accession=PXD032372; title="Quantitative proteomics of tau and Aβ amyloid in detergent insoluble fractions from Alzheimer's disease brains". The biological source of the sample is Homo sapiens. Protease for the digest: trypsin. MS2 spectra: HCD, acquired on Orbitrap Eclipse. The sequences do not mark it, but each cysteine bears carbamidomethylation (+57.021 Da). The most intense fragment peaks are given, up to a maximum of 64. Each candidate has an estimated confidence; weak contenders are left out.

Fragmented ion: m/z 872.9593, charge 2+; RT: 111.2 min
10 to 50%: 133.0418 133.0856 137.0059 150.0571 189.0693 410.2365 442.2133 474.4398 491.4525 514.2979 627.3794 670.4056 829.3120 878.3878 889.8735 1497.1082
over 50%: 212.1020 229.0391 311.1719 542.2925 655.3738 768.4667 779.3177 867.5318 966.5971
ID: SGVAGGILLVVPNVMGMM
Confidence: fairly confident
Chemical formula: C76H133N19O21S3
Monoisotopic mass: 1743.9086 Da
Intensity explained: 73%
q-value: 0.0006
Protein match: Glutaminase kidney isoform, mitochondrial (GLS, O94925)
Residues: 482-499
Observed mass: 1743.904 Da
Order not shown by the fragments: S1-I7, P12-M17
Marked peaks: b10 = 867.53 | b9 = 768.47 | internal PN = 212.10 | y7 = 779.32 | internal VPN = 311.17 | b11 = 966.60 | b7 = 542.29 | b8 = 655.37 | y1 = 150.06 | internal PNVM = 442.21 | a7 = 514.30 | internal MG = 189.07 | y8 = 878.39 | internal VVPN = 410.24 | a8 = 627.38